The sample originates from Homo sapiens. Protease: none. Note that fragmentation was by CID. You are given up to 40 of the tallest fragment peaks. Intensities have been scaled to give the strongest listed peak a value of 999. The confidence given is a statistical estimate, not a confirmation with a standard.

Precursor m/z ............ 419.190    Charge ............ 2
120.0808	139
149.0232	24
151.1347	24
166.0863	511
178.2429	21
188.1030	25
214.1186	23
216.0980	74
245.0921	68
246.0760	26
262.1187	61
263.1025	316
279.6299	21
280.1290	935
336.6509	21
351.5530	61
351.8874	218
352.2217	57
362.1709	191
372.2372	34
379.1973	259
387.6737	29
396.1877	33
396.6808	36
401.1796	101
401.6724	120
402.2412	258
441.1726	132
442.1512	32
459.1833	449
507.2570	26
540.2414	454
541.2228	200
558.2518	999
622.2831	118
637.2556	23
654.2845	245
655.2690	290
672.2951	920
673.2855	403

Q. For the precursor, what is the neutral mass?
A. Neutral mass: 836.365 Da; formula: (m/z − 1.00728) × 2.

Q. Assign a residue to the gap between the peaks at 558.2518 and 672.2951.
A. Gap: 114.0433 | Match: asparagine (N) | Residue mass: 114.0429

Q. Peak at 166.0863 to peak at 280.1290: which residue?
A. Delta = 114.0427; match: asparagine (N) (residue mass 114.0429).

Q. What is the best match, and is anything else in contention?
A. NTDGAVNF (confidence 0.99)

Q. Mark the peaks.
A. 166.0863 = y1 +F, 280.1290 = y2 +N, 379.1973 = y3 +V, 507.2570 = y5 +GA, 622.2831 = y6 +D, 216.0980 = b2 +NT, 459.1833 = b5 +DGA, 558.2518 = b6 +V, 672.2951 = b7 +N, 262.1187 = y2-H2O, 263.1025 = y2-NH3, 362.1709 = y3-NH3, 441.1726 = b5-H2O, 540.2414 = b6-H2O, 541.2228 = b6-NH3, 654.2845 = b7-H2O, 655.2690 = b7-NH3, 188.1030 = a2, 214.1186 = internal-VN, 120.0808 = imm. F

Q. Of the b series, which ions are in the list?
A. b2, b5, b6 and b7.